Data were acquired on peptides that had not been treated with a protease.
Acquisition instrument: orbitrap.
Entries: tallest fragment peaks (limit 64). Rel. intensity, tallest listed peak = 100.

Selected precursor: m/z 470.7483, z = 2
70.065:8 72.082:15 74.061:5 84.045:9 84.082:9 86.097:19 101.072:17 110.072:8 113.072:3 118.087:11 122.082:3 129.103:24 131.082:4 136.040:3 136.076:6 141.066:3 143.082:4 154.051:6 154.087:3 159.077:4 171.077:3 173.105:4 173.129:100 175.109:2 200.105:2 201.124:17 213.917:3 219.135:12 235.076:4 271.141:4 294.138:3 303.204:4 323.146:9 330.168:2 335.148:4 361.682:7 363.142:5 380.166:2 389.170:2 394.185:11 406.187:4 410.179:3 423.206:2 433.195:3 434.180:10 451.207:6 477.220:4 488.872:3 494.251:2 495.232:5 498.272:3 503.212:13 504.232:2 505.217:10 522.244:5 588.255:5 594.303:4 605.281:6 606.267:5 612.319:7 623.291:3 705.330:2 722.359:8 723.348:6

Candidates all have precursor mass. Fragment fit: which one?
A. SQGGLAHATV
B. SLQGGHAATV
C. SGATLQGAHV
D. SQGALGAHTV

B fits best.

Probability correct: 99%
Matched peaks: 72.082 -> V immonium | 74.061 -> T immonium | 84.045 -> Q-17 immonium | 86.097 -> L/I immonium | 101.072 -> Q immonium | 110.072 -> H immonium | 118.087 -> y1 | 143.082 -> internal AA | 173.129 -> a2 | 201.124 -> b2 | 219.135 -> y2 | 323.146 -> internal GGHA | 361.682 -> b8^2+ | 498.272 -> y5 | 594.303 -> y7-18 | 612.319 -> y7 | 705.330 -> b8-17 | 722.359 -> b8 | 723.348 -> y8-17